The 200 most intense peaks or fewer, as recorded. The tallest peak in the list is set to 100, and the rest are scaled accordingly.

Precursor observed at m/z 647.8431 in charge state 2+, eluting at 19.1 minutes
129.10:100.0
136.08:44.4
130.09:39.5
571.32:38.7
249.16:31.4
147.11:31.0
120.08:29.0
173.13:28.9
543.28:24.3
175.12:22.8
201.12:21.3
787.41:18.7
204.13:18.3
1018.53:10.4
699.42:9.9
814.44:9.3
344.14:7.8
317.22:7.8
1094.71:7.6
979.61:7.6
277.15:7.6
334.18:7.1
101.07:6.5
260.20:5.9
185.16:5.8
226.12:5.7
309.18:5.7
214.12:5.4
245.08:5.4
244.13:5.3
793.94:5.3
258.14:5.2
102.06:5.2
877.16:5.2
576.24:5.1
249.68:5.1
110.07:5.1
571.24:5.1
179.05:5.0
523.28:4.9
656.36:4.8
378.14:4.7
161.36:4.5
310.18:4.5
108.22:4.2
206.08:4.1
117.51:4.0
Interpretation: LYGFDKPIGER
Estimated confidence: near certain
Alternative assignments: none found
Chemical formula: C60H91N15O17; Intensity explained: 33%; Cleavages seen: 6 of 10; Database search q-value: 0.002; Stretches of unproven order: L1-Y2, P7-E10
Interpreted peaks:
102.06,E immonium
120.08,F immonium
136.08,Y immonium
175.12,y1+
249.16,a2+
277.15,b2+
334.18,b3+
571.32,y5+
699.42,y6+
814.44,y7+
1018.53,y9+

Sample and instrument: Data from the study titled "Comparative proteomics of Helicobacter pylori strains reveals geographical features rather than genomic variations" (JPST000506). The sample: organism: Helicobacter pylori. Enzyme used for proteolysis: trypsin.